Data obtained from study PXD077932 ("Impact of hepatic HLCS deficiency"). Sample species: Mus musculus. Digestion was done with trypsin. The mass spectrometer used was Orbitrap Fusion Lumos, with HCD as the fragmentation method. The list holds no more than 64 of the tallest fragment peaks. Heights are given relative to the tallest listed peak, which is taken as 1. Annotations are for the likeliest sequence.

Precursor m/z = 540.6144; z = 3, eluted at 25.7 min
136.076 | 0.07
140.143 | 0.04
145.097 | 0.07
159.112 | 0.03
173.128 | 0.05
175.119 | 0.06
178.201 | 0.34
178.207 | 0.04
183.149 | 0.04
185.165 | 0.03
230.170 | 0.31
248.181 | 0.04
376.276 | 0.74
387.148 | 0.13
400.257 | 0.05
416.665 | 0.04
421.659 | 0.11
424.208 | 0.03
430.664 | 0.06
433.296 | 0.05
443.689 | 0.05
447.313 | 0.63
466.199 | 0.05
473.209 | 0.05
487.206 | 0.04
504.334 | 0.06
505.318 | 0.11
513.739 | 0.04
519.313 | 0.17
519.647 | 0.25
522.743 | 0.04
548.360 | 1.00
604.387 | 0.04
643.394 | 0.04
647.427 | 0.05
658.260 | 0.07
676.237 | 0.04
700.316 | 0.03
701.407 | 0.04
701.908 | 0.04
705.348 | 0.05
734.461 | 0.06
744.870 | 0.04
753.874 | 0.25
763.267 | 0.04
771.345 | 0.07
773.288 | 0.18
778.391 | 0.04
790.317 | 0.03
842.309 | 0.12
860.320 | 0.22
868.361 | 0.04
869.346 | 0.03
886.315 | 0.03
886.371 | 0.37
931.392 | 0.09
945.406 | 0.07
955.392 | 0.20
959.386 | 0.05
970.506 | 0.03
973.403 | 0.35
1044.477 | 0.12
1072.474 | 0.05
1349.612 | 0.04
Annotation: y_1 (376.276), y_2 (447.313), y_3 (548.360), y_4 (647.427), y_5 (734.461), y_10²⁺ (705.348), y_11²⁺ (753.874), b_6 (771.345), b_7 (886.371), b_7²⁺ (443.689), b_8 (973.403), b_8²⁺ (487.206), b_9 (1072.474), y_11-H2O²⁺ (744.870), b_7-H2O (868.361), b_7-NH3 (869.346), b_8-H2O (955.392), a_2 (183.149), a_8 (945.406), a_9 (1044.477), internal PC[Carbamidomethyl]RED (658.260), internal PC[Carbamidomethyl]REDD (773.288), whole tag (230.170)
Proposed peptide: LPC[Carbamidomethyl]REDDSVTAK[TMT6plex] 0.99
Chemical formula: C64[13C]4H115N18[15N]O24S
Calculated mass: 1618.8188 Da
Intensity explained: 62%
Cleavages seen: 8 of 11
Measured neutral mass: 1618.821 Da
Order taken from the database: C3-D6